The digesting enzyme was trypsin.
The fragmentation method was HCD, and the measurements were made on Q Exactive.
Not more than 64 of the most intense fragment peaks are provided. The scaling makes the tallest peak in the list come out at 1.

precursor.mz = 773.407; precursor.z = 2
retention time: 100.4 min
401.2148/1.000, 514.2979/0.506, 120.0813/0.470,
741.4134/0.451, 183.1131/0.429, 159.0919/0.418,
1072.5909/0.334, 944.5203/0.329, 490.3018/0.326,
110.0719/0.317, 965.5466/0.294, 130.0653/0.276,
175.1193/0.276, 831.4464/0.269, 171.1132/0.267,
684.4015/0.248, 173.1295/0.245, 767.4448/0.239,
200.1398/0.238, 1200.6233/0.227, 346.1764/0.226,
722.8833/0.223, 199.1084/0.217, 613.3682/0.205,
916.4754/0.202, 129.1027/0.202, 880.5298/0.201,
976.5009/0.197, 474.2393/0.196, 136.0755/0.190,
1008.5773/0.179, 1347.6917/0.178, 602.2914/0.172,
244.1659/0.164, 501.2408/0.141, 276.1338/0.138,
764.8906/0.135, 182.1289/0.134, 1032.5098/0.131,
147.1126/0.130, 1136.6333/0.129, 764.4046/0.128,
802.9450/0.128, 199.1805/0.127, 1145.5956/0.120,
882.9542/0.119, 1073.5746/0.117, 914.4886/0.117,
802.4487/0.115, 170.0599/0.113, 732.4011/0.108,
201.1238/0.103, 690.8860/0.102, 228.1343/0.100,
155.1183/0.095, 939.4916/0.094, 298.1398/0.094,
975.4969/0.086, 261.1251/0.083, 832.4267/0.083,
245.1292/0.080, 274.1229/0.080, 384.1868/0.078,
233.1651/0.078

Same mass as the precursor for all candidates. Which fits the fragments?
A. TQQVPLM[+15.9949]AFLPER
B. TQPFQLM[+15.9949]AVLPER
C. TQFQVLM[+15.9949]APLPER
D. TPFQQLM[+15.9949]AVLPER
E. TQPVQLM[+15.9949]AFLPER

Answer: D
Matches among the b and y ions: 7 for A, 13 for B, 6 for C, 17 for D and 7 for E.

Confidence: 99%
What each peak is:
y1+ 175.12
y3+ 401.21
y4+ 514.30
y5+ 613.37
y6+ 684.40
y7+ 831.45
y8+ 944.52
y9+ 1072.59
y10+ 1200.62
y11+ 1347.69
y12++ 722.88
b2+ 199.11
b3+ 346.18
b4+ 474.24
b5+ 602.29
b9+ 1032.51
b10+ 1145.60
y3-NH3+ 384.19
y7-CH4SO+ 767.44
y8-CH4SO+ 880.53
y9-CH4SO+ 1008.58
y12-CH4SO++ 690.89
a2+ 171.11
prec-CH4SO++ 741.41
prec-H2O++ 764.40
prec-NH3++ 764.89
int PF 245.13
int LM[+15.9949] 261.13
int FQ 276.13
imm. F 120.08